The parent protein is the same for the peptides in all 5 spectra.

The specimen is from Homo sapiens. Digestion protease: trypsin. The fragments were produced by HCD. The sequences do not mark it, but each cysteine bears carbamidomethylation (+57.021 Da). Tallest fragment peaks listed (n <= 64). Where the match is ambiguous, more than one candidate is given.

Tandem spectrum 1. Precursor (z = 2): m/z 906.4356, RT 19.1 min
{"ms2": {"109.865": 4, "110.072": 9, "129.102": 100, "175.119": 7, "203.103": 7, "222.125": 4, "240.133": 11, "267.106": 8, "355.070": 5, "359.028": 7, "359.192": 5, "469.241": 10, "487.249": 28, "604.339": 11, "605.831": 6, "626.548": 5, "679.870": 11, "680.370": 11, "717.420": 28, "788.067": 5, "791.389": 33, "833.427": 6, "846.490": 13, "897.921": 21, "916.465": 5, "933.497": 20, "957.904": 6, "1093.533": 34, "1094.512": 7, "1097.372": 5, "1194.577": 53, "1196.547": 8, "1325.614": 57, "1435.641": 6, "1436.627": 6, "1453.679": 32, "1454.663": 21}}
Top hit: TEKQMTCTDINTLTR
ID confidence: firm
Fragment annotation: 1325.614 y11, 1194.577 y10, 1093.533 y9, 791.389 y13++, 1453.679 y12, 487.249 b4, 717.420 y6, 897.921 prec-NH3++, 933.497 y8, 604.339 y5, 469.241 b4-H2O, 203.103 a2, 175.119 y1, 916.465 y8-NH3, 359.192 b3

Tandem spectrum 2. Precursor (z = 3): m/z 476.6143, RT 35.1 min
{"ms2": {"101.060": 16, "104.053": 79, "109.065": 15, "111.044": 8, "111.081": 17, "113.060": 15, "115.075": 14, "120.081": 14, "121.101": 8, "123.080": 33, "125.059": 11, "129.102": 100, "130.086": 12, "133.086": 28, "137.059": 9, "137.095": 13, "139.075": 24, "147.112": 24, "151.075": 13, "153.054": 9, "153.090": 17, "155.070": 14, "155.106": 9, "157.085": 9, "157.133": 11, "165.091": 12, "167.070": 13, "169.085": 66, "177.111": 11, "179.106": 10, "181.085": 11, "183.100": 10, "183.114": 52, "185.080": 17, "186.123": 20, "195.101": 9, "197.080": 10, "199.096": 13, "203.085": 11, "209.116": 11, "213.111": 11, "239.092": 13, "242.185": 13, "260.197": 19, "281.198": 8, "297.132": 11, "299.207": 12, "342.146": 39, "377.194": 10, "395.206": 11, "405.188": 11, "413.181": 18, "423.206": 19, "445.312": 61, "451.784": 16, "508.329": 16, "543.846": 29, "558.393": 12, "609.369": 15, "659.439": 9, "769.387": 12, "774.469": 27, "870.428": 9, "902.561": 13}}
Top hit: [Gln->pyro-Glu]-QVMALKDTIGKLK
ID confidence: firm
Fragment annotation: 129.102 y1-H2O, 104.053 Imm-M, 445.312 y4, 183.114 a2, 342.146 b3, 543.846 y10++, 774.469 y7, 147.112 y1, 260.197 y2, 413.181 b4, 451.784 y8++, 508.329 y9++, 609.369 y11++, 902.561 y8, 242.185 y2-H2O, 130.086 y1-NH3, 558.393 y5, 769.387 b7, 299.207 int. IGK, 870.428 b8, 659.439 y6

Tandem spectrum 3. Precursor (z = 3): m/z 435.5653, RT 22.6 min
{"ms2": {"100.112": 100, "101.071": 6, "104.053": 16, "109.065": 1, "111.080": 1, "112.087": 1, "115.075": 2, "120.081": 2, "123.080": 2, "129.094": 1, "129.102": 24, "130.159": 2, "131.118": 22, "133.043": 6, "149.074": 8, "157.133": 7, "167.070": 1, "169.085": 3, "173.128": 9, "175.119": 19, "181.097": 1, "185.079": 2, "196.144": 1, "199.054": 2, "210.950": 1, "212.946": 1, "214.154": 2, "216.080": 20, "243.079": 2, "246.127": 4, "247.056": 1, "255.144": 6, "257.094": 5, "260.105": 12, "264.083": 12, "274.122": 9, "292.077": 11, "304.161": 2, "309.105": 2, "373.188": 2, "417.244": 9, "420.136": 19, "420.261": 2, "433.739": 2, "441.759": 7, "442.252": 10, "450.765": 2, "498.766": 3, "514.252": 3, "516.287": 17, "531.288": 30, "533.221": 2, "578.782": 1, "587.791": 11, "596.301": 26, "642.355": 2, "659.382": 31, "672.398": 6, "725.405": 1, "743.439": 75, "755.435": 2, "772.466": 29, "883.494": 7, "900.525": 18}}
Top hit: LCMQIKNLER
ID confidence: firm
Fragment annotation: 659.382 y5, 531.288 y4, 772.466 y6, 596.301 y9++, 175.119 y1, 420.136 int. CMQ, 900.525 y7, 516.287 y8++, 104.053 Imm-M, 587.791 y9-NH3++, 442.252 y7-NH3++, 417.244 y3, 274.122 b2, 441.759 y7-H2O++, 883.494 y7-NH3, 101.071 Imm-Q, 133.043 Imm-C(cam), 246.127 a2, 450.765 y7++, 304.161 y2, 755.435 y6-NH3, 642.355 y5-NH3, 373.188 int. MQI, 533.221 b4, 112.087 Imm-R-NH3

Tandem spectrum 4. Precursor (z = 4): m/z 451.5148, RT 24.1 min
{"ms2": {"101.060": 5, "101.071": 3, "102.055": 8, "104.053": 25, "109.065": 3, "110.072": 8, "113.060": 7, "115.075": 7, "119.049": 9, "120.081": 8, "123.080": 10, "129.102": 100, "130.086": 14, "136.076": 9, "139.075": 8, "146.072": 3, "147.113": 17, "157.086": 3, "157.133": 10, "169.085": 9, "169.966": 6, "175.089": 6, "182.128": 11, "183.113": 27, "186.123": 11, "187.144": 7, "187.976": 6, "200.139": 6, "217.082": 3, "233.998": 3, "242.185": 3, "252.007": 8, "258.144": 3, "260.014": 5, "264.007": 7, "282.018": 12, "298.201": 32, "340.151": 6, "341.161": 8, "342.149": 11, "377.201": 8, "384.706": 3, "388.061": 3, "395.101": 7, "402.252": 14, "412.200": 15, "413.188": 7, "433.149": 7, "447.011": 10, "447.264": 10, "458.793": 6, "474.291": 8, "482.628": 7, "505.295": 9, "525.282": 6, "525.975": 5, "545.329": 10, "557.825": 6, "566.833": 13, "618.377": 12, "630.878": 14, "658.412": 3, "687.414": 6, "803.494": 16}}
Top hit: QVMALKDTIGKLKTEK
ID confidence: firm
Fragment annotation: 129.102 y1-H2O, 104.053 Imm-M, 147.113 y1, 803.494 y7, 412.200 b4-H2O, 130.086 y1-NH3, 630.878 y11++, 402.252 y7++, 566.833 y10++, 618.377 y5, 342.149 b3-NH3, 447.264 prec-H2O++++ isotope, 447.011 prec-H2O++++, 505.295 y4, 341.161 b3-H2O, 102.055 Imm-E, 377.201 y3, 413.188 b4-NH3, 200.139 a2, 458.793 y8++, 525.282 b5-H2O, 557.825 y10-H2O++, 687.414 y12++, 525.975 y14+++, 258.144 y2-H2O, 384.706 b7-H2O++, 101.071 a1

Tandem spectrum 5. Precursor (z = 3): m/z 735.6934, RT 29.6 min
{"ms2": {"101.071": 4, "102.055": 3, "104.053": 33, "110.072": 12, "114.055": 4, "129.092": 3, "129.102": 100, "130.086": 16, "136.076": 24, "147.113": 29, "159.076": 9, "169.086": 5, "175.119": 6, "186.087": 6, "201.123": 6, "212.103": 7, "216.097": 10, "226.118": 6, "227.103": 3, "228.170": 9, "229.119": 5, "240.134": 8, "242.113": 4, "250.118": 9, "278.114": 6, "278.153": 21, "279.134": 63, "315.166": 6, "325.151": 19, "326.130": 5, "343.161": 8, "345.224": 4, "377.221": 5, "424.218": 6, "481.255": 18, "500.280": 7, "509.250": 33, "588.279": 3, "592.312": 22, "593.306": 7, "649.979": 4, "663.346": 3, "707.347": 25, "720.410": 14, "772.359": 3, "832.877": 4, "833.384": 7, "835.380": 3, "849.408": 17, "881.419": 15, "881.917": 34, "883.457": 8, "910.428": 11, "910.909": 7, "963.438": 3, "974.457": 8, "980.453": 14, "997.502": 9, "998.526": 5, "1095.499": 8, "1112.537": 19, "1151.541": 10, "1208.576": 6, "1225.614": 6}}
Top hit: ASVKNYEGMIDNYKSQVMK
ID confidence: firm
Fragment annotation: 129.102 y1-H2O, 104.053 Imm-M, 147.113 y1, 707.347 y12++, 136.076 Imm-Y, 592.312 y5, 278.153 y2, 1112.537 y9, 849.408 b8, 130.086 y1-NH3, 980.453 b9, 720.410 y6, 910.428 y15++, 216.097 int. SQ, 250.118 int. NY-CO, 228.170 int. VK, 997.502 y8, 159.076 b2, 1095.499 y9-NH3, 883.457 y7, 343.161 int. IDN, 240.134 b3-H2O, 974.457 y16++, 500.280 b5, 1208.576 b11, 278.114 int. NY, 1225.614 y10, 201.123 int. ID-CO, 315.166 int. SQV, 229.119 int. ID, 377.221 y3, 101.071 Imm-Q, 649.979 y16+++, 102.055 Imm-E, 663.346 b6, 963.438 b9-NH3

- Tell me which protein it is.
  Outer dense fiber protein 2 (ODF2, Q5BJF6).

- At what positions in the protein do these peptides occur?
  QVMALKDTIGKLK (224-236), QVMALKDTIGKLKTEK (224-239), TEKQMTCTDINTLTR (237-251), LCMQIKNLER (363-372), ASVKNYEGMIDNYKSQVMK (534-552).

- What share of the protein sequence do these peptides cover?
  Residue count: 57 covered of 829 total (7%).